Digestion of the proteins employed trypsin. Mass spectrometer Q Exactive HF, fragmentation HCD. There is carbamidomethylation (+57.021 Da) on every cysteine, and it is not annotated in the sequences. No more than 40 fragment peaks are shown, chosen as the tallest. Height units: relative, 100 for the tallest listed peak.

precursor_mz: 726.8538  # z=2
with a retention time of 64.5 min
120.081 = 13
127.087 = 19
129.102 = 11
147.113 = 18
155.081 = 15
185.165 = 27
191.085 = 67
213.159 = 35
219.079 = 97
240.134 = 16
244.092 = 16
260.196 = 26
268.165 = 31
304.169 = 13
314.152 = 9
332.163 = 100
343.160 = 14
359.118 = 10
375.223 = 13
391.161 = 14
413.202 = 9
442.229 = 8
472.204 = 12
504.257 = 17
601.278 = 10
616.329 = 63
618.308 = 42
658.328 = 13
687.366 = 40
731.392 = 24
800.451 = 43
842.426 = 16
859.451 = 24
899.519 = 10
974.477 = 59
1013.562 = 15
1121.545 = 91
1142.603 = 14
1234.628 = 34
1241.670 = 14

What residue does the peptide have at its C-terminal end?
Lysine, i.e. K.

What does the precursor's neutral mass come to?
1451.693 Da, which is the difference m/z − 1.00728 multiplied by 2.

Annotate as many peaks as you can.
y1+	147.113
y2+	260.196
y3+	375.223
y5+	618.308
y6+	731.392
y7+	859.451
y8+	974.477
y9+	1121.545
y10+	1234.628
b2+	219.079
b3+	332.163
y1-H2O+	129.102
y5-NH3+	601.278
y7-NH3+	842.426
b2-CH4SO+	155.081
b3-CH4SO+	268.165
b3-H2O+	314.152
a2+	191.085
a3+	304.169
internal DQ	244.092
internal NED	359.118
internal FDQ	391.161
internal INED	472.204
imm. F	120.081

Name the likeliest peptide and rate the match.
M(ox)ALFDQINEDIK
Confidence in the match: 99%
Runners-up: none in contention
Another precursor seems to contribute: IVVENVIAPSLDGK (2+, m/z 727.41): b2+ 213.159, y6+ 616.329, y7+ 687.366, y8+ 800.451, y9+ 899.519, y10+ 1013.562, y11+ 1142.603, y12+ 1241.670